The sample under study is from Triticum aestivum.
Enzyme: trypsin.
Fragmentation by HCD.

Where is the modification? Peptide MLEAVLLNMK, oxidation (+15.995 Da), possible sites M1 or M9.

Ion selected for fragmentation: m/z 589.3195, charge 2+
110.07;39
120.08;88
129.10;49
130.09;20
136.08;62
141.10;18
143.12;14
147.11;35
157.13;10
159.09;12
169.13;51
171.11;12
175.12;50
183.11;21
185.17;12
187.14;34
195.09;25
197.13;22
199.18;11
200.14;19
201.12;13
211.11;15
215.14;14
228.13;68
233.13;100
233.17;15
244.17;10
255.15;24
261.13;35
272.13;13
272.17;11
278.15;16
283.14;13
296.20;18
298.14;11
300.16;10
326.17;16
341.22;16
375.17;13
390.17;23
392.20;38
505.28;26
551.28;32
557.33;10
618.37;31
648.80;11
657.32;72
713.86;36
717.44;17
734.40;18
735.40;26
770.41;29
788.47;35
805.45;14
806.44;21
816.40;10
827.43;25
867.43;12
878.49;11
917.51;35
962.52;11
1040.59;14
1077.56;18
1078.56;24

The ions b(2) at 261.13, y(3) at 392.20 and y(7) at 788.47 fit M1 and not M9. Answer: M1 (M[Oxidation]LEAVLLNMK).

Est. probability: 0.99
Peaks accounted for:
- 147.11: y(1)
- 278.15: y(2)
- 392.20: y(3)
- 505.28: y(4)
- 618.37: y(5)
- 717.44: y(6)
- 788.47: y(7)
- 917.51: y(8)
- 261.13: b(2)
- 390.17: b(3)
- 129.10: y(1)-18
- 130.09: y(1)-17
- 375.17: y(3)-17
- 197.13: b(2)-64
- 326.17: b(3)-64
- 233.13: a(2)
- 300.16: int. EAV
- 341.22: int. LLN